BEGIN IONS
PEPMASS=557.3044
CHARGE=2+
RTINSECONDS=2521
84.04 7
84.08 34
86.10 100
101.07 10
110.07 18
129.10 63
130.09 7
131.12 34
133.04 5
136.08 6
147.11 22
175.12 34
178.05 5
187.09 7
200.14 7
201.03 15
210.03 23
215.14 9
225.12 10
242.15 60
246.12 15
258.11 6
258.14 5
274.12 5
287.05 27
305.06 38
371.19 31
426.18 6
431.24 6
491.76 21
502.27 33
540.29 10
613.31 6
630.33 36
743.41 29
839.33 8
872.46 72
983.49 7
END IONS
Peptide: LQEIQAQQR
Match confidence: 99%
PTMs: none | Molecular formula: C46H80N16O16 | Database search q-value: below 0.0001 | Neutral mass: 1112.594 Da | Residues the ladder does not order: L1-Q2
Fragment annotation:
imm(E-H2O) 84.04
imm(L/I) 86.10
imm(Q) 101.07
y1 175.12
b2-NH3 225.12
b2 242.15
internal-QE 258.11
b3 371.19
y3 431.24
y8-H2O^2 491.76
y4 502.27
y5-NH3 613.31
y5 630.33
y6 743.41
y7 872.46
y8-NH3 983.49

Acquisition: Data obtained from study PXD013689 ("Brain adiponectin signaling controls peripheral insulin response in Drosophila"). Sample: Drosophila melanogaster. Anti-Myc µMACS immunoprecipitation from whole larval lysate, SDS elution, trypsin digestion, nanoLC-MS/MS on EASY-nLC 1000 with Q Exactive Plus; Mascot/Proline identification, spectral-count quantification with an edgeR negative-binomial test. Conditions of this sample: material: whole larvae lysate; extract: anti-Myc immunoprecipitation. Digestion protease: trypsin.